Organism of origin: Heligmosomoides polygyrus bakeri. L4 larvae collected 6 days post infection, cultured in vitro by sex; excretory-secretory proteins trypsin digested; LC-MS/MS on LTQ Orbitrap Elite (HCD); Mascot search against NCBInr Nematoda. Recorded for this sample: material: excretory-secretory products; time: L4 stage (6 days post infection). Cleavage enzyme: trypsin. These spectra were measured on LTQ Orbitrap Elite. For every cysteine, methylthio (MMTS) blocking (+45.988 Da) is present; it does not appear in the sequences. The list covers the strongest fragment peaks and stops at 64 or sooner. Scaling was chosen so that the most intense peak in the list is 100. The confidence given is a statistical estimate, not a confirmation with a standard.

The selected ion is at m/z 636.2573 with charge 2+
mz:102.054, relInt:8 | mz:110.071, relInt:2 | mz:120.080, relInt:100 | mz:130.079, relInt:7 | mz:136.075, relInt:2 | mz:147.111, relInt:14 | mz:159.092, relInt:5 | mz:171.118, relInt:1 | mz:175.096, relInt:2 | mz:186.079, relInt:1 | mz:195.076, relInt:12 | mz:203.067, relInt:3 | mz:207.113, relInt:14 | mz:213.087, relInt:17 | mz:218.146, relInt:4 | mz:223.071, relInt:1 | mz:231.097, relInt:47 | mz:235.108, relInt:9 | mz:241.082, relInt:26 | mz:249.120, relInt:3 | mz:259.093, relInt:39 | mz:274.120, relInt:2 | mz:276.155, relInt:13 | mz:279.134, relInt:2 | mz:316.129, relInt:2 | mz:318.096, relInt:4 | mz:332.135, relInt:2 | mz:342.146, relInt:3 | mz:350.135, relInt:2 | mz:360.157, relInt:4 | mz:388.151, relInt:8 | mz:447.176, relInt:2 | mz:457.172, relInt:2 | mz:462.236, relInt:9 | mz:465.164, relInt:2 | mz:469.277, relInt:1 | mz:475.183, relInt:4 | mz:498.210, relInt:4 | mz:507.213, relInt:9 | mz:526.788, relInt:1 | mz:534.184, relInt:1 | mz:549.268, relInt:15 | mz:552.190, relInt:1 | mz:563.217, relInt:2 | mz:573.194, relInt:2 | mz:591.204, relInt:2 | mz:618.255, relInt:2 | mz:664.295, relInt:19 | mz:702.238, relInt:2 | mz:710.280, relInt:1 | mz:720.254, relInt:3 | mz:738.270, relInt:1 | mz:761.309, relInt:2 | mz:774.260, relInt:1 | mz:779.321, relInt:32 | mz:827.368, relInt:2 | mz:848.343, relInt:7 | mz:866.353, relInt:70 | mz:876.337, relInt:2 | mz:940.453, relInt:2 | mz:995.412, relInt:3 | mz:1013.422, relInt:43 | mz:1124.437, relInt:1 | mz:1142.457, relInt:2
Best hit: EEFSDDSWEK
Match confidence: 99%
Chemical formula: C55H74N12O23
Error: +0.8 ppm
Backbone bonds with an ion: 9 of 9
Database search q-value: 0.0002
Protein match: Calreticulin (crt, Q0VJ74)
Location: 22-31
Organism: Heligmosomoides polygyrus
Measured neutral mass: 1270.500 Da
Order taken from the database: none
Fragment assignments: 102.05 is a1; 120.08 is immonium F; 147.11 is y1; 159.09 is immonium W; 203.07 is internal-SD; 207.11 is internal-FS-CO; 231.10 is a2; 235.11 is internal-FS; 241.08 is b2-H2O; 259.09 is b2; 274.12 is internal-SW; 276.16 is y2; 316.13 is internal-WE; 318.10 is internal-SDD; 350.14 is internal-FSD; 388.15 is b3-H2O; 462.24 is y3; 465.16 is internal-FSDD; 475.18 is b4-H2O; 498.21 is y8-H2O 2+; 507.21 is y8 2+; 549.27 is y4; 563.22 is y9-NH3 2+; 664.30 is y5; 761.31 is y6-H2O; 779.32 is y6; 848.34 is y7-H2O; 866.35 is y7; 995.41 is y8-H2O; 1013.42 is y8; 1142.46 is y9